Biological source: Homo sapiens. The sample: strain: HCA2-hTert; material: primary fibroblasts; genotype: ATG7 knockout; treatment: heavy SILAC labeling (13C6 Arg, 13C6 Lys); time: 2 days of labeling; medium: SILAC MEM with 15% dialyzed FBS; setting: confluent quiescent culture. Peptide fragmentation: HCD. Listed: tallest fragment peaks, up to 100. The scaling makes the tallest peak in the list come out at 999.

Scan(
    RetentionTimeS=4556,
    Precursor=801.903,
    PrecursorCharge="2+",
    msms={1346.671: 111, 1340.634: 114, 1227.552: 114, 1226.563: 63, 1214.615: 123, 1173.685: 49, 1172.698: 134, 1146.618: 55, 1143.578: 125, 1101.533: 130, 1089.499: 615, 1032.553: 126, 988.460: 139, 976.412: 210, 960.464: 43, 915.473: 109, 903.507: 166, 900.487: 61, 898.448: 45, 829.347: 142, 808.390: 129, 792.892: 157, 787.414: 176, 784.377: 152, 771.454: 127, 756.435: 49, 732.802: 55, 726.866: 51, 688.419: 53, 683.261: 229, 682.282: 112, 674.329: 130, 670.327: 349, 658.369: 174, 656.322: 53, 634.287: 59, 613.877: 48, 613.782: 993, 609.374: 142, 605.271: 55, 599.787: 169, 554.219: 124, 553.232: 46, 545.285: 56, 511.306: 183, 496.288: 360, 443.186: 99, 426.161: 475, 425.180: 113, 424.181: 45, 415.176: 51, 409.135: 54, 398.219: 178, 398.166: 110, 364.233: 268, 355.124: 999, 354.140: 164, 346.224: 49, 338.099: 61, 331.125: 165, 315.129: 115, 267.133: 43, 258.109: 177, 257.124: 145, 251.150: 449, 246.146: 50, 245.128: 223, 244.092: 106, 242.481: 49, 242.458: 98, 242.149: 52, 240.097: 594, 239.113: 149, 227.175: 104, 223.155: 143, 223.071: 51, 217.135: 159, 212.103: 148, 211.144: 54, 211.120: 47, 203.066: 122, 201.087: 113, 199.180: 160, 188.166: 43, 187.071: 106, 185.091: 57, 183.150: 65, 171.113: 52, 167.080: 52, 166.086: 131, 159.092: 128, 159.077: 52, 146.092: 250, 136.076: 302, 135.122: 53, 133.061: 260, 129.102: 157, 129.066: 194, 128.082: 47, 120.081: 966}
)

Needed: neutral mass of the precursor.
1601.791 Da, calculated as (m/z − 1.00728) × 2.

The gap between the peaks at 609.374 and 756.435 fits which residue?
Gap: 147.061 | Match: phenylalanine (F) | Residue mass: 147.068

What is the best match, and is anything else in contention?
  QQDAQEFFLHLIN (0.99)

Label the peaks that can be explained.
imm(F)	120.081
y(1)	133.061
internal DA-CO	159.077
internal DA	187.071
internal LI-CO	199.180
internal LH-CO	223.155
internal LI	227.175
b(2)-H2O	239.113
b(2)-NH3	240.097
internal QD	244.092
y(2)	246.146
internal LH	251.150
b(2)	257.124
internal QE	258.109
internal QDA	315.129
b(3)-H2O	354.140
b(3)-NH3	355.124
internal LHL	364.233
internal FLH	398.219
b(4)-H2O	425.180
b(4)-NH3	426.161
b(4)	443.186
y(4)	496.288
internal FLHL	511.306
internal FFLH	545.285
b(5)-H2O	553.232
b(5)-NH3	554.219
y(5)	609.374
b(10)-H2O++	613.782
b(11)-H2O++	670.327
b(6)-H2O	682.282
b(6)-NH3	683.261
b(12)-H2O++	726.866
y(6)	756.435
parent-H2O++	792.892
b(7)-H2O	829.347
y(7)	903.507
b(8)-H2O	976.412
y(8)	1032.553
b(9)-H2O	1089.499
y(9)-NH3	1143.578
y(10)-NH3	1214.615
b(10)-H2O	1226.563
b(10)-NH3	1227.552
b(11)-NH3	1340.634
y(11)	1346.671